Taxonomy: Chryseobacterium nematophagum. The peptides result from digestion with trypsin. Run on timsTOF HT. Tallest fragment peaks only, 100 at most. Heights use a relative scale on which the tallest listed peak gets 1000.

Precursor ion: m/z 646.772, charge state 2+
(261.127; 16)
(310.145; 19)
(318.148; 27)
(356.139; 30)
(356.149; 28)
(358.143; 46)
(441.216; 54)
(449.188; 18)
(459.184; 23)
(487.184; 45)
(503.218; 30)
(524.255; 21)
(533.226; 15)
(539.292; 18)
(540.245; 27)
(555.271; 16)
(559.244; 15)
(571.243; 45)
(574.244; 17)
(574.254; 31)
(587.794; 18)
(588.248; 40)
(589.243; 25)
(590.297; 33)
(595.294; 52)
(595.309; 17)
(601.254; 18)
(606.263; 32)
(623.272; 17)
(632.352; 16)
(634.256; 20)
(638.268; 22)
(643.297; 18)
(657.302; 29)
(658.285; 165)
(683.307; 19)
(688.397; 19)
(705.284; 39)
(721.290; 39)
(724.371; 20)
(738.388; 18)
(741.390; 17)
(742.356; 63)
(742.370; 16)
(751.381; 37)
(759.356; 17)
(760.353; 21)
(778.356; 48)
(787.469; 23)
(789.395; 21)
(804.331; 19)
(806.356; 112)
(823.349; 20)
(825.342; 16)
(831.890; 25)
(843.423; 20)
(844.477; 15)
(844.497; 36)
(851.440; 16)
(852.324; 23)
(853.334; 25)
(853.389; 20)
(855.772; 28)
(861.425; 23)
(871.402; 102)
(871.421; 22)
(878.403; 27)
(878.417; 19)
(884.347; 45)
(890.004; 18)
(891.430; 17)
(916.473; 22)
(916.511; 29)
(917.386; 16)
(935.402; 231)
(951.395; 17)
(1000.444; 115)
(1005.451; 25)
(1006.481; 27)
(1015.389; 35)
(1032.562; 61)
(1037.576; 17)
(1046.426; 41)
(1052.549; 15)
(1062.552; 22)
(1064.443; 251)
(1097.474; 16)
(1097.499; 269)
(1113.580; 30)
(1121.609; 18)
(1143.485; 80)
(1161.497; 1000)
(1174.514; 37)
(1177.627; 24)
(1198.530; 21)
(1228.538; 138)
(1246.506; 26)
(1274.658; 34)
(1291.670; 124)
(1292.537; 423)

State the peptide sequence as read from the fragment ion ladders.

The 2+ precursor at m/z 646.772 corresponds to a neutral mass of 1291.529 Da.

From the C-terminus, the y series, with water plus one proton (19.018) as its origin:
y? 441.216: +422.198 = an unread stretch
y? 588.248: +147.032 = M(+15.99)
y? 806.356: +218.108 = tentatively A + F, order unknown
y? 935.402: +129.046 = E
y? 1064.443: +129.041 = E
y? 1161.497: +97.054 = P
Delta mass, final y ion to intact peptide (MH+): 131.04 = M

In the b series, reading runs from the N-terminus and begins at a proton (1.007):
b? 358.143: +357.136 = an unread stretch
b? 487.184: +129.041 = E
b? 634.256: +147.072 = F
b? 705.284: +71.028 = A
b? 852.324: +147.040 = M(+15.99)
b? 1015.389: +163.065 = Y
Delta (MH+ - H2O - last b): 259.14 = tentatively K + M, order unknown

What the steps support is MPEEFAM(ox)Y[259.14]; they leave the rest open.

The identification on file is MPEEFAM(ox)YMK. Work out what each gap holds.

- MK: calculated 259.135, observed 259.14
Its calculated mass is 1291.529 Da, and the precursor gives 1291.529.

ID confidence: 99%
Identified fragments: 441.216 = y3, 588.248 = y4, 806.356 = y6, 935.402 = y7, 1064.443 = y8, 1161.497 = y9, 358.143 = b3, 487.184 = b4, 634.256 = b5, 705.284 = b6, 852.324 = b7, 1015.389 = b8, 261.127 = y2-NH3, 524.255 = y4-CH4SO, 595.294 = y5-CH4SO, 742.356 = y6-CH4SO, 871.402 = y7-CH4SO, 917.386 = y7-H2O, 1000.444 = y8-CH4SO, 1046.426 = y8-H2O, 1097.499 = y9-CH4SO, 1143.485 = y9-H2O, 951.395 = b8-CH4SO, 606.263 = a5, 1292.537 = parent, 574.254 = int PEEFA, 721.290 = int PEEFAM(ox), 853.334 = b7 13C